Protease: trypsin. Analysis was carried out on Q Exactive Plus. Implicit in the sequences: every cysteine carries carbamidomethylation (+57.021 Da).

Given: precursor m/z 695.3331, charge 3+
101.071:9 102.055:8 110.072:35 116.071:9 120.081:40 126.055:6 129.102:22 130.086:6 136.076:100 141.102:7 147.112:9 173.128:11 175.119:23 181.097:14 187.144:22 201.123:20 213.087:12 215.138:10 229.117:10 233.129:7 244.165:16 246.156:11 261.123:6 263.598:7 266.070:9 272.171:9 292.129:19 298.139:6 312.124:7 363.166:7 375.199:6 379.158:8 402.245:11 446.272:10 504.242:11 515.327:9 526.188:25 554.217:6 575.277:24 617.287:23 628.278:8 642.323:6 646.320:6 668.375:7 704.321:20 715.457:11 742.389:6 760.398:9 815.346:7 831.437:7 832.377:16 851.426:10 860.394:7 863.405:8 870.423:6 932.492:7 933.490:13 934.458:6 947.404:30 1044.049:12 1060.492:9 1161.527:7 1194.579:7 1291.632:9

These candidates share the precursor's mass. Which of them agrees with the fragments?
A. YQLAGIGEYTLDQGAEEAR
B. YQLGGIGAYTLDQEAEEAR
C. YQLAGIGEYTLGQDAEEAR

Choose B, YQLGGIGAYTLDQEAEEAR. b and y ions with a match: 6 for A, 12 for B and 6 for C.

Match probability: 0.99
Annotation:
101.071 Imm-Q
102.055 Imm-E
136.076 Imm-Y
175.119 y1
246.156 y2
292.129 b2
375.199 y3
504.242 y4
575.277 y5
704.321 y6
742.389 b8-H2O
760.398 b8
815.346 y7-NH3
832.377 y7
947.404 y8
1060.492 y9
1161.527 y10